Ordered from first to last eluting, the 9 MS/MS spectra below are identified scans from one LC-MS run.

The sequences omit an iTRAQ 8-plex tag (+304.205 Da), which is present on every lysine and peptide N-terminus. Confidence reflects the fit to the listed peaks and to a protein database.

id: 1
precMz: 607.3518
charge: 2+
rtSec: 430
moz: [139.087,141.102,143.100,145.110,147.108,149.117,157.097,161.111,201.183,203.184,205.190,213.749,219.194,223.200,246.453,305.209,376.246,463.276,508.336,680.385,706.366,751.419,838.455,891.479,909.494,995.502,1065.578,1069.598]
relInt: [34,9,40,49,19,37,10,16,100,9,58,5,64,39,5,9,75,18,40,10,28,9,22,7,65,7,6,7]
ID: ASAGDGK
Posterior probability: 0.99
Calculated monoisotopic mass: 1212.6924 Da
Cleavages seen: 4 of 6
Species: Acanthochromis polyacanthus
Peak identities: 508.336 = y2 | 680.385 = y4 | 751.419 = y5 | 838.455 = y6 | 376.246 = b1 | 463.276 = b2 | 706.366 = b5 | 305.209 = cleaved tag

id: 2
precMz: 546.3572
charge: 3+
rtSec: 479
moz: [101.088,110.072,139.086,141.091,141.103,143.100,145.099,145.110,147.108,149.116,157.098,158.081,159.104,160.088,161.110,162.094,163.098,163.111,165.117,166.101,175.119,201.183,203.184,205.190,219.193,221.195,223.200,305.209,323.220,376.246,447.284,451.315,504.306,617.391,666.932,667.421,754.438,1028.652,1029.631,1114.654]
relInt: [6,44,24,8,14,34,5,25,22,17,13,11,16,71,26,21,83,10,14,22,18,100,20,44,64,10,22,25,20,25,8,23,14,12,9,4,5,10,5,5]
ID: AAGIHKK
Posterior probability: 0.90
Calculated monoisotopic mass: 1636.0552 Da
Cleavages seen: 6 of 6
Species: Acanthochromis polyacanthus
Peak identities: 451.315 = y1 | 376.246 = b1 | 447.284 = b2 | 504.306 = b3 | 617.391 = b4 | 754.438 = b5 | 110.072 = imm(H) | 305.209 = cleaved tag

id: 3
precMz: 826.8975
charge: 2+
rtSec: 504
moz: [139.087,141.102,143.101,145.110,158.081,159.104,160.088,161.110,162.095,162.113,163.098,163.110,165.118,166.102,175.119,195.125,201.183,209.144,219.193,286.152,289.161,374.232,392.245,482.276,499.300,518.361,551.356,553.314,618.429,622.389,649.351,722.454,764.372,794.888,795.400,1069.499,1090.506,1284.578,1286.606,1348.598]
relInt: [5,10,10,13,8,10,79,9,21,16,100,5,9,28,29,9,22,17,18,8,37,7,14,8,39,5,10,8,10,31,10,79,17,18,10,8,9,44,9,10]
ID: SQEDM[Oxidation]NEPVQR
Posterior probability: 0.99
Calculated monoisotopic mass: 1651.7779 Da
Cleavages seen: 5 of 10
Peak identities: 175.119 = y1 | 499.300 = y4 | 392.245 = b1 | 649.351 = b3 | 764.372 = b4 | 286.152 = y2-NH3 | 482.276 = y4-NH3 | 1069.499 = y9-CH4SO

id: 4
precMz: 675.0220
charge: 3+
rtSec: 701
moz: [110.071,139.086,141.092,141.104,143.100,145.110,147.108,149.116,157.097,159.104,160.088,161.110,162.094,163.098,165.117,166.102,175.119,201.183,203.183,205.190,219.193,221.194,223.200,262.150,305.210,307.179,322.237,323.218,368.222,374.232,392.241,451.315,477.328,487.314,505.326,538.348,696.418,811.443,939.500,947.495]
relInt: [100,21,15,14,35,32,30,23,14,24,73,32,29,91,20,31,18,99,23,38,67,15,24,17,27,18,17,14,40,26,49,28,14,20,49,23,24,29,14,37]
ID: SIPETDHQDSASK
Posterior probability: 0.99
Calculated monoisotopic mass: 2022.0479 Da
Cleavages seen: 8 of 12
Peak identities: 451.315 = y1 | 538.348 = y2 | 696.418 = y4 | 811.443 = y5 | 939.500 = y6 | 392.241 = b1 | 505.326 = b2 | 947.495 = b6 | 487.314 = b2-H2O | 477.328 = a2 | 110.071 = imm(H) | 305.210 = cleaved tag

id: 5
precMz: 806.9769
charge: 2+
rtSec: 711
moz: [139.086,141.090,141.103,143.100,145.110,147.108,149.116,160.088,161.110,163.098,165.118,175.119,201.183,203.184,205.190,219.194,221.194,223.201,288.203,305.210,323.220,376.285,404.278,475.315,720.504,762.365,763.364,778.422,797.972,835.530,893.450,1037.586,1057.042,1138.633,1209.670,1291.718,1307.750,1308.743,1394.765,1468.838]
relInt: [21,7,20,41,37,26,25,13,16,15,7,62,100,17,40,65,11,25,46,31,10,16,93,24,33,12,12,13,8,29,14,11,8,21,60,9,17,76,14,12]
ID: VATSDDIKR
Posterior probability: 0.99
Calculated monoisotopic mass: 1611.9405 Da
Cleavages seen: 6 of 8
Species: Acanthochromis polyacanthus
Peak identities: 175.119 = y1 | 720.504 = y3 | 835.530 = y4 | 1037.586 = y6 | 1138.633 = y7 | 1209.670 = y8 | 404.278 = b1 | 475.315 = b2 | 778.422 = b5 | 893.450 = b6 | 376.285 = a1 | 797.972 = precursor-H2O++ | 305.210 = cleaved tag

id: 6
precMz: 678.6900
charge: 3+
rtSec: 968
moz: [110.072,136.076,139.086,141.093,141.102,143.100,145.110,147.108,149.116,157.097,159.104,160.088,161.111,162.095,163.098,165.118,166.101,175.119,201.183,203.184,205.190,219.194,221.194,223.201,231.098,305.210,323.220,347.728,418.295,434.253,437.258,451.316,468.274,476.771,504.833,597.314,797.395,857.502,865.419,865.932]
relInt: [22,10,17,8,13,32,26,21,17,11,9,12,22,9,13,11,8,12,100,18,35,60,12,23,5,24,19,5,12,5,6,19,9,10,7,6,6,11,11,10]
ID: YEAEVADEESRK
Posterior probability: 0.90
Calculated monoisotopic mass: 2033.0527 Da
Cleavages seen: 6 of 11
Peak identities: 451.316 = y1 | 347.728 = y3++ | 476.771 = y5++ | 468.274 = b1 | 597.314 = b2 | 797.395 = b4 | 136.076 = imm(Y) | 305.210 = cleaved tag

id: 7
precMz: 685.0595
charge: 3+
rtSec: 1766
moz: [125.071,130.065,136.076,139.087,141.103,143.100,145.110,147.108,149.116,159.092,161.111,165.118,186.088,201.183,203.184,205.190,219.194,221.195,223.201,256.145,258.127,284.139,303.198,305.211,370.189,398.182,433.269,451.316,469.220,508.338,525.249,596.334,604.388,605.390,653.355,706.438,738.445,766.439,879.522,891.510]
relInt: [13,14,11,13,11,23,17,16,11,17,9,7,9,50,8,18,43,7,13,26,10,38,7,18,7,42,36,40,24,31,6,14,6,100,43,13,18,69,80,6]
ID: QYGIIPWNATPGK
Posterior probability: 0.99
Calculated monoisotopic mass: 2052.1618 Da
Cleavages seen: 10 of 12
Peak identities: 451.316 = y1 | 508.338 = y2 | 605.390 = y3 | 303.198 = y3++ | 706.438 = y4 | 891.510 = y6 | 433.269 = b1 | 596.334 = b2 | 653.355 = b3 | 766.439 = b4 | 879.522 = b5 | 738.445 = a4 | 186.088 = NA internal | 256.145 = PW-CO internal | 284.139 = PW internal | 398.182 = PWN internal | 469.220 = PWNA internal | 136.076 = imm(Y) | 159.092 = imm(W) | 305.211 = cleaved tag

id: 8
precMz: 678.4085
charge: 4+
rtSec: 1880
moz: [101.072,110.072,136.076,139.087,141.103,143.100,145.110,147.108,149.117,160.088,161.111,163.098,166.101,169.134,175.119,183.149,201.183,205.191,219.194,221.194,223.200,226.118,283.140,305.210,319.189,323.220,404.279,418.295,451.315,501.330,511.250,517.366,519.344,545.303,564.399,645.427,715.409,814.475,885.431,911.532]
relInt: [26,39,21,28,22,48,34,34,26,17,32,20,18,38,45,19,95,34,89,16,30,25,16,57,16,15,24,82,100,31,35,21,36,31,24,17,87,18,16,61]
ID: ITPIQKPQGLDPVGILQER
Posterior probability: 0.90
Calculated monoisotopic mass: 2709.6003 Da
Cleavages seen: 8 of 18
Peak identities: 175.119 = y1 | 545.303 = y4 | 715.409 = y6 | 814.475 = y7 | 911.532 = y8 | 418.295 = b1 | 519.344 = b2 | 645.427 = b6++ | 501.330 = b2-H2O | 283.140 = PQG internal | 511.250 = PQGLD internal | 101.072 = imm(Q) | 305.210 = cleaved tag

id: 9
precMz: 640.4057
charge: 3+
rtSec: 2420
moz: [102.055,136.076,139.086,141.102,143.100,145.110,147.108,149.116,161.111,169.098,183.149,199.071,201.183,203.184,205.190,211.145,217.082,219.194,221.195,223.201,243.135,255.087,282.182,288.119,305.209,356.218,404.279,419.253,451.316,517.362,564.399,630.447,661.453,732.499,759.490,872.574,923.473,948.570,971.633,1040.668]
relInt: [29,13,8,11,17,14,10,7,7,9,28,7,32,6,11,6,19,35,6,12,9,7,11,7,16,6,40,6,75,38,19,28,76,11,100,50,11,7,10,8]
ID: VILELVSEAPIK
Posterior probability: 0.99
Calculated monoisotopic mass: 1918.1964 Da
Cleavages seen: 9 of 11
Species: Acanthochromis polyacanthus
Peak identities: 451.316 = y1 | 564.399 = y2 | 661.453 = y3 | 948.570 = y6 | 404.279 = b1 | 517.362 = b2 | 630.447 = b3 | 759.490 = b4 | 872.574 = b5 | 971.633 = b6 | 1040.668 = b7-H2O | 141.102 = AP-CO internal | 169.098 = AP internal | 183.149 = PI-CO internal | 199.071 = SE-H2O internal | 211.145 = PI internal | 217.082 = SE internal | 243.135 = LE internal | 282.182 = API internal | 288.119 = SEA internal | 356.218 = ILE internal | 102.055 = imm(E) | 305.209 = cleaved tag

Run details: Species: Acanthochromis polyacanthus. The sample: material: whole brain; time: juvenile, 5 weeks old; extract: protein, tryptic peptides, SCX fractionated; mixed channels: control and elevated CO2 (short-term, long-term, inter-generational) for sensitive and tolerant parental phenotypes. The proteins underwent trypsin digestion. For these measurements the instrument was Q Exactive HF.